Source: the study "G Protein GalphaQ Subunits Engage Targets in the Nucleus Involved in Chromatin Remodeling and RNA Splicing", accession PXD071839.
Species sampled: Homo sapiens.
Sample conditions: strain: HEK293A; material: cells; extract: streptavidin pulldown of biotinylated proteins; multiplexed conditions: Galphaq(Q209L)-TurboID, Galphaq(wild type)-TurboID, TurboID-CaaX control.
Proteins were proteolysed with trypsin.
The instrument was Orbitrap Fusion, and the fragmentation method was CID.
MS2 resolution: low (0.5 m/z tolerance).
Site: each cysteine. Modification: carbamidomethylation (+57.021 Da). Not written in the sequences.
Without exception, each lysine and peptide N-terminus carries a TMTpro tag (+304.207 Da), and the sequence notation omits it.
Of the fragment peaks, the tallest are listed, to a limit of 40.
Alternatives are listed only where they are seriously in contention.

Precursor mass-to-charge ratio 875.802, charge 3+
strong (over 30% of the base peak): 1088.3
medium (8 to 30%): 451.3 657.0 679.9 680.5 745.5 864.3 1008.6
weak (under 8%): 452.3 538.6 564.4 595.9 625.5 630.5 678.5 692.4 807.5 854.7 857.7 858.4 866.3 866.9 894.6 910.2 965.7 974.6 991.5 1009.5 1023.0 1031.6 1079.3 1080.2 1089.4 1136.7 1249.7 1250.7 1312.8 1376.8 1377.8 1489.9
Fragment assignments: 451.3 is y1 +K; 678.5 is y3 +NI; 807.5 is y4 +E; 894.6 is y5 +S; 1008.6 is y6 +N; 1136.7 is y7 +Q; 1249.7 is y8 +I; 625.5 is y8++; 692.4 is b4; 974.6 is b7 +GPQ; 595.9 is b9++ +TD; 1376.8 is b11 +SV; 1489.9 is b12 +I; 745.5 is b12++; 910.2 is b15++ +QNS; 1088.3 is b18++ +ENI; 991.5 is y6-NH3; 630.5 is b10-H2O++; 679.9 is b11-H2O++; 857.7 is b14-H2O++; 965.7 is b16-H2O++; 1079.3 is b18-H2O++; 452.3 is y1 M+1; 1009.5 is y6 M+1; 1250.7 is y8 M+1; 1377.8 is b11 M+1
Peptide matches:
* TASQGPQTDSVIQNSENIK [99%]
Calculated monoisotopic mass: 2624.3903 Da
Cleavages seen: 10 of 18
Protein: Rho guanine nucleotide exchange factor 12 (ARHGEF12, Q9NZN5)
Residues: 1286-1304
Protein's organism: Homo sapiens